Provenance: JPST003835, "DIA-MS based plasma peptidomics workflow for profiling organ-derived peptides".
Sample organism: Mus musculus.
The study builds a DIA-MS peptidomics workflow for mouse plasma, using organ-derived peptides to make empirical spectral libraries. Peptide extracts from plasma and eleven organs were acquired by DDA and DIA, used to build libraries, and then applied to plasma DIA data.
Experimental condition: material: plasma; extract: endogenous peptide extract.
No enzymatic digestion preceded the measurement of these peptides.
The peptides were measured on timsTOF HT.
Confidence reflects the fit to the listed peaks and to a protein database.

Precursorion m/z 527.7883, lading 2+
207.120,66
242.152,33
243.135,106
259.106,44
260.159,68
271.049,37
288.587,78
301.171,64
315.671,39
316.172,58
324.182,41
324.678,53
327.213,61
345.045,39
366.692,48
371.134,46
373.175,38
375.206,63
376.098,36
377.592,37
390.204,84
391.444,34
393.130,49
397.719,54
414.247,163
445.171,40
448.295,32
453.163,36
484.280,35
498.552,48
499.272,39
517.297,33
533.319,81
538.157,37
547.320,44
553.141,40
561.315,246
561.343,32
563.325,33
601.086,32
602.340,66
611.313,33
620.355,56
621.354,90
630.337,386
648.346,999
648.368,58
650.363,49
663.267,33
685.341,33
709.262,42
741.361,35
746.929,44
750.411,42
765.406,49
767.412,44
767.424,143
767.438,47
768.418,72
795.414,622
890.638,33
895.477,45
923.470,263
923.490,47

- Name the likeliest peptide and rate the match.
  RGLSFSFQL
ID confidence: confident

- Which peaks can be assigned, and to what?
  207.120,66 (unknown)
242.152,33 (y2-H2O+)
243.135,106 (y2-NH3+)
259.106,44 (unknown)
260.159,68 (y2+)
271.049,37 (unknown)
288.587,78 (unknown)
301.171,64 (unknown)
315.671,39 (b6-H2O++)
316.172,58 (unknown)
324.182,41 (unknown)
324.678,53 (b6++)
327.213,61 (b3+)
345.045,39 (unknown)
366.692,48 (unknown)
371.134,46 (unknown)
373.175,38 (unknown)
375.206,63 (unknown)
376.098,36 (unknown)
377.592,37 (unknown)
390.204,84 (y3-NH3+)
391.444,34 (unknown)
393.130,49 (unknown)
397.719,54 (unknown)
414.247,163 (b4+)
445.171,40 (unknown)
448.295,32 (unknown)
453.163,36 (unknown)
484.280,35 (unknown)
498.552,48 (unknown)
499.272,39 (unknown)
517.297,33 (unknown)
533.319,81 (a5+)
538.157,37 (unknown)
547.320,44 (unknown)
553.141,40 (unknown)
561.315,246 (b5+)
561.343,32 (unknown)
563.325,33 (unknown)
601.086,32 (unknown)
602.340,66 (unknown)
611.313,33 (unknown)
620.355,56 (a6+)
621.354,90 (unknown)
630.337,386 (b6-H2O+)
648.346,999 (b6+)
648.368,58 (unknown)
650.363,49 (unknown)
663.267,33 (unknown)
685.341,33 (unknown)
709.262,42 (unknown)
741.361,35 (unknown)
746.929,44 (unknown)
750.411,42 (unknown)
765.406,49 (unknown)
767.412,44 (unknown)
767.424,143 (a7+)
767.438,47 (unknown)
768.418,72 (unknown)
795.414,622 (b7+)
890.638,33 (unknown)
895.477,45 (a8+)
923.470,263 (b8+)
923.490,47 (unknown)

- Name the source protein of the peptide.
  Phagosome assembly factor 1 (Phaf1, Q922R1), residues 132 to 140.

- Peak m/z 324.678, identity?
  m/z 324.678 is labelled b6++, which refers to the first 6 residues (RGLSFS), charge 2+.